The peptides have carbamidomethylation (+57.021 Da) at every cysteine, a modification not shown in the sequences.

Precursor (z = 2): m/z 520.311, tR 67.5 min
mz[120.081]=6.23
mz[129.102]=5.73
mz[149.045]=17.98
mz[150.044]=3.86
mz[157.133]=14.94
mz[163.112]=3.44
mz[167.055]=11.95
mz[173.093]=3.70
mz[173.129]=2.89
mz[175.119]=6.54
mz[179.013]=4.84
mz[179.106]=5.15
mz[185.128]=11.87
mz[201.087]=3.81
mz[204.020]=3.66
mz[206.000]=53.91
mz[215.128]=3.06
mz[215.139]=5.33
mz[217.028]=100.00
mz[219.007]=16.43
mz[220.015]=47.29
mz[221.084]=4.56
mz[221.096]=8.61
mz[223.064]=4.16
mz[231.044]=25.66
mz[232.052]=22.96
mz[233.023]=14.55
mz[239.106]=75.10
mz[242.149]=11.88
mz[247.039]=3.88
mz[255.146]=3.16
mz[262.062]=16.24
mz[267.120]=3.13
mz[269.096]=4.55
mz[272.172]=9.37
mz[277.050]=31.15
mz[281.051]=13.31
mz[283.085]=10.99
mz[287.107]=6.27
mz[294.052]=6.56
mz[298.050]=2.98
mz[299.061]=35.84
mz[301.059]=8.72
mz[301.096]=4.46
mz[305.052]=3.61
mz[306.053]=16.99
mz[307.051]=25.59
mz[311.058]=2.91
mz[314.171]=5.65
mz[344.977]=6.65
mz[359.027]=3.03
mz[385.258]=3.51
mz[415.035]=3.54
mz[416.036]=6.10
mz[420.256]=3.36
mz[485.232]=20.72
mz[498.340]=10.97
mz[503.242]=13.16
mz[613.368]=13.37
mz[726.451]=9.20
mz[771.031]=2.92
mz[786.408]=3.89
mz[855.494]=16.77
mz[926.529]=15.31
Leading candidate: IAEIDLIPR
Match confidence: 90%
Bond coverage: 8 of 8 | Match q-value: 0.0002 | Protein match: TGF-beta receptor type-1 (TGFBR1, P36897) | Position in protein: 72-80 | Organism: Homo sapiens | Precursor neutral mass: 1038.607 Da | Peptide ends: one end was not made by the enzyme | Order not fixed by the main ion series: none
Peak identities:
mz[120.081]=6.23 n/a
mz[129.102]=5.73 n/a
mz[149.045]=17.98 n/a
mz[150.044]=3.86 n/a
mz[157.133]=14.94 a2
mz[163.112]=3.44 n/a
mz[167.055]=11.95 n/a
mz[173.093]=3.70 n/a
mz[173.129]=2.89 n/a
mz[175.119]=6.54 y1
mz[179.013]=4.84 n/a
mz[179.106]=5.15 n/a
mz[185.128]=11.87 b2
mz[201.087]=3.81 n/a
mz[204.020]=3.66 n/a
mz[206.000]=53.91 n/a
mz[215.128]=3.06 n/a
mz[215.139]=5.33 n/a
mz[217.028]=100.00 n/a
mz[219.007]=16.43 n/a
mz[220.015]=47.29 n/a
mz[221.084]=4.56 n/a
mz[221.096]=8.61 n/a
mz[223.064]=4.16 n/a
mz[231.044]=25.66 n/a
mz[232.052]=22.96 n/a
mz[233.023]=14.55 n/a
mz[239.106]=75.10 n/a
mz[242.149]=11.88 n/a
mz[247.039]=3.88 n/a
mz[255.146]=3.16 y2-NH3
mz[262.062]=16.24 n/a
mz[267.120]=3.13 n/a
mz[269.096]=4.55 n/a
mz[272.172]=9.37 y2
mz[277.050]=31.15 n/a
mz[281.051]=13.31 n/a
mz[283.085]=10.99 n/a
mz[287.107]=6.27 n/a
mz[294.052]=6.56 n/a
mz[298.050]=2.98 n/a
mz[299.061]=35.84 n/a
mz[301.059]=8.72 n/a
mz[301.096]=4.46 n/a
mz[305.052]=3.61 n/a
mz[306.053]=16.99 n/a
mz[307.051]=25.59 n/a
mz[311.058]=2.91 n/a
mz[314.171]=5.65 b3
mz[344.977]=6.65 n/a
mz[359.027]=3.03 n/a
mz[385.258]=3.51 y3
mz[415.035]=3.54 n/a
mz[416.036]=6.10 n/a
mz[420.256]=3.36 n/a
mz[485.232]=20.72 n/a
mz[498.340]=10.97 y4
mz[503.242]=13.16 n/a
mz[613.368]=13.37 y5
mz[726.451]=9.20 y6
mz[771.031]=2.92 n/a
mz[786.408]=3.89 n/a
mz[855.494]=16.77 y7
mz[926.529]=15.31 y8

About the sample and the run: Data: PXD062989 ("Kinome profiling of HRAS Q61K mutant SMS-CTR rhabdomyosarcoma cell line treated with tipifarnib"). Species sampled: Homo sapiens. The sample: strain: SMS-CTR; material: rhabdomyosarcoma cell line; genotype: HRAS Q61K mutant; extract: multiplexed kinase inhibitor bead enrichment. Digestion enzyme: trypsin. Instrument: Q Exactive HF, HCD.